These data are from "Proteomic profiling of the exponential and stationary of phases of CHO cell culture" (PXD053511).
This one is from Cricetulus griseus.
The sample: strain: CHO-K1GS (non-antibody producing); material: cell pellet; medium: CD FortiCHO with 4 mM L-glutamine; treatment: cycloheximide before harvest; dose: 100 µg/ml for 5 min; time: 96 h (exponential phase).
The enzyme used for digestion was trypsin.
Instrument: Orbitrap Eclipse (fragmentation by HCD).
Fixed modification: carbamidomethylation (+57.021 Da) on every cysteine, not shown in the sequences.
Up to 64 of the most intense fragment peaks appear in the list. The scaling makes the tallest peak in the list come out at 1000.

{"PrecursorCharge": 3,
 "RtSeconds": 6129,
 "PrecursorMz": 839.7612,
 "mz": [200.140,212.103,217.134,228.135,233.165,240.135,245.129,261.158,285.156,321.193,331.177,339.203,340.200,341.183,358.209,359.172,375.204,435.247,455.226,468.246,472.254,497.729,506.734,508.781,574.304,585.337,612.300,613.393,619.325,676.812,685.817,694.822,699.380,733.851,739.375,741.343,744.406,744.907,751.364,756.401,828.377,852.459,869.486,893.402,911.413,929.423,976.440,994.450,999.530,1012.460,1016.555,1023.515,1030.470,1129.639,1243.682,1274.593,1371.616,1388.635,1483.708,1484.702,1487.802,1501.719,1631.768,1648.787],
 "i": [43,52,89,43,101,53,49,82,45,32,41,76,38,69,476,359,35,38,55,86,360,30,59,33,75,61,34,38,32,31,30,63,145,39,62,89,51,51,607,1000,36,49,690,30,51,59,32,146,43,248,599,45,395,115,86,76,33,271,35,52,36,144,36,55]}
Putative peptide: [Gln->pyro-Glu]-QKVEGSESTTPFNLFIGNLNPNK (confidence 0.99)
PTMs: cyclisation to pyroglutamate on the N-terminus
Monoisotopic mass: 2516.2547 Da
Matched intensity: 93%
Cleavages seen: 18 of 22
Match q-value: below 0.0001
Neutral mass: 2516.262 Da
Peaks accounted for: {"y2": 261.16, "y3": 358.21, "y4": 472.25, "y5": 585.34, "y6": 699.38, "y7": 756.40, "y8": 869.49, "y8^2+": 435.25, "y9": 1016.56, "y9^2+": 508.78, "y10": 1129.64, "y11": 1243.68, "y13": 1487.80, "y13^2+": 744.41, "b2": 240.14, "b3": 339.20, "b4": 468.25, "b6": 612.30, "b7": 741.34, "b8": 828.38, "b9": 929.42, "b10": 1030.47, "b12": 1274.59, "b13": 1388.64, "b13^2+": 694.82, "b14": 1501.72, "b14^2+": 751.36, "b15": 1648.79, "b19^2+": 1023.52, "y3-H2O": 340.20, "y3-NH3": 341.18, "y4-NH3": 455.23, "y7-NH3": 739.38, "y8-NH3": 852.46, "y9-NH3": 999.53, "b3-H2O": 321.19, "b9-H2O": 911.41, "b10-H2O": 1012.46, "b10-H2O^2+": 506.73, "b13-NH3": 1371.62, "b13-H2O^2+": 685.82, "b14-H2O": 1483.71, "b14-NH3": 1484.70, "b15-NH3": 1631.77, "int. NL-CO": 200.14, "int. NP": 212.10, "int. PF-CO": 217.13, "int. NL": 228.14, "int. PF": 245.13, "int. IGN": 285.16, "int. PFN": 359.17, "int. FNL": 375.20, "int. PFNLF": 619.33, "y13^2+ isotope": 744.91}